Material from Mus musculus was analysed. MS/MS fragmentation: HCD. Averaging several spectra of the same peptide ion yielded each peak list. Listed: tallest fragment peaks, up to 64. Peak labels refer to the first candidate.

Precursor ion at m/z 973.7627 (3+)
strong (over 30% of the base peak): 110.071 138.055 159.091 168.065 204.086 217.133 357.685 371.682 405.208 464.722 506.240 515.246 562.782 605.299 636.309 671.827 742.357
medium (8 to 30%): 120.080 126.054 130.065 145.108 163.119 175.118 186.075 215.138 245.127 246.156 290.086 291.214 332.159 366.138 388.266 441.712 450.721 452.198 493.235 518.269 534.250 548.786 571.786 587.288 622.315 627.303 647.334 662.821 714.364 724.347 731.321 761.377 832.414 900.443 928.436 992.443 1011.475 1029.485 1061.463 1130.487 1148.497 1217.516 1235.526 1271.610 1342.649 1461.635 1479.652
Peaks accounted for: 175.118 y1 +R, 405.208 y3 +TE, 534.250 y4 +E, 647.334 y5 +L, 761.377 y6 +N, 832.414 y7 +A, 992.443 y8 +C(cam), 246.156 b1 +(itraq4)-T, 518.269 b4 +TGN, 605.299 b5 +S, 742.357 b6 +H, 371.682 b6++, 928.436 b7 +W, 464.722 b7++, 1029.485 b8 +T, 515.246 b8++, 571.786 b9++ +L, 1271.610 b10 +E, 636.309 b10++, 1342.649 b11 +A, 671.827 b11++, 1061.463 y9-H3PO4, 1148.497 y10-H3PO4, 1235.526 y11-H3PO4, 1479.652 y13-H3PO4, 587.288 b5-H2O, 724.347 b6-H2O, 1011.475 b8-H2O, 506.240 b8-H2O++, 562.782 b9-H2O++, 627.303 b10-H2O++, 662.821 b11-H2O++, 714.364 a6, 900.443 a7, 215.138 int TL, 217.133 int PF-CO, 245.127 int PF, 332.159 int PFS, 110.071 imm(H), 120.080 imm(F), 159.091 imm(W), 145.108 cleaved tag
Shortlist:
#1 (itraq4)-TTGNSHWTLEAPFSSS(ph)C(cam)ANLETER (0.85)
#2 (itraq4)-TTGNSHWTLEAPFSS(ph)SC(cam)ANLETER (0.10)
Molecular formula: C117[13C]3H184N34[15N]O46PS; Calculated monoisotopic mass: 2918.2664 Da; Intensity explained: 73%; Bond coverage: 16 of 23; Stretches of unproven order: T2-N4, P12-S16, T22-E23